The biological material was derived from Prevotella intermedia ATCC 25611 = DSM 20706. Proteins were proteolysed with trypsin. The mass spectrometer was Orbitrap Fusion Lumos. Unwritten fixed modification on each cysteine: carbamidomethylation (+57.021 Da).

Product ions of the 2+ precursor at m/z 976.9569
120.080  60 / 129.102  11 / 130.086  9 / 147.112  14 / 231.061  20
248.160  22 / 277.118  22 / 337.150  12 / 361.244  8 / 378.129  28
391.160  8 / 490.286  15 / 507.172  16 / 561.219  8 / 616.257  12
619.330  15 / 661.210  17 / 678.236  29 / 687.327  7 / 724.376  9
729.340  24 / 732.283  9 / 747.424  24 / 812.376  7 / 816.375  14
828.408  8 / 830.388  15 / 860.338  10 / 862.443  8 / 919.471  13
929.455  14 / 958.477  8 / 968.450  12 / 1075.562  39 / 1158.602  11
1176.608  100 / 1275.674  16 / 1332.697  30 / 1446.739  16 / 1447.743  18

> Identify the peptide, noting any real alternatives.
#1 DDFENGVTVGGDKEELTK [99%]

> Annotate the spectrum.
mz,ion
1176.608,y11
120.080,immonium F
1075.562,y10
1332.697,y13
678.236,b6
378.129,b3
747.424,y6
248.160,y2
277.118,int(FE)
231.061,b2
1447.743,y14+i
661.210,b6-NH3
1446.739,y14
507.172,b4
1275.674,y12
490.286,y4
619.330,y5
147.112,y1
919.471,y8
968.450,p-NH3²⁺
1158.602,y11-H2O
129.102,y1-H2O
860.338,b8-H2O
130.086,y1-NH3
958.477,y9-H2O
391.160,int(FEN)
361.244,y3
862.443,y7

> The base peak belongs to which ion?
mz=1176.608; ion=y11; description=the last 11 residues (TVGGDKEELTK), charge 1+